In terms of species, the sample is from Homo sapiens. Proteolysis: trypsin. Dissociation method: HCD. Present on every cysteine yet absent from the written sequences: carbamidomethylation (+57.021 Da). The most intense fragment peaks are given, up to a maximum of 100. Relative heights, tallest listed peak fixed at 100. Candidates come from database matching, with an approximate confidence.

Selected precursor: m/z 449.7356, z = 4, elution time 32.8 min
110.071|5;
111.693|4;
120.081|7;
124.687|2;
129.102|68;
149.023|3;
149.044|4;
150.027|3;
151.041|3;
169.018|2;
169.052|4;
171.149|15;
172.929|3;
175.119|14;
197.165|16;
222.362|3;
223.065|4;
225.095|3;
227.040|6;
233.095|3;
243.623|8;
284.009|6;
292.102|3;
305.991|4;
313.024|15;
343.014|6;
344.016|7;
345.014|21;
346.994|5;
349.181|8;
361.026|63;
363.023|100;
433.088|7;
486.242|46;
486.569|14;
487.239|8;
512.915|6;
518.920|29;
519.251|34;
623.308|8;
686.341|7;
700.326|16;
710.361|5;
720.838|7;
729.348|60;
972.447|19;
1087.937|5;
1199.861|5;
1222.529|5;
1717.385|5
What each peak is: 175.119: y1; 349.181: y3; 486.242: y4; 243.623: y4++; 623.308: y11++; 729.348: y13++; 486.569: y13+++; 518.920: y14+++; 720.838: y13-NH3++; 110.071: imm(H); 120.081: imm(F); 519.251: y14+++ isotope
What it could be:
* KLPPDRVGANFDHSSR - high, 90%
PTMs: none
Formula: C77H122N26O24
Monoisotopic mass: 1794.9125 Da
Protein match: Centrosomal AT-AC splicing factor (CENATAC, Q86UT8)
Observed mass: 1794.913 Da
Residues whose order the peaks leave open: K1-L2, P4-D5, R6-D12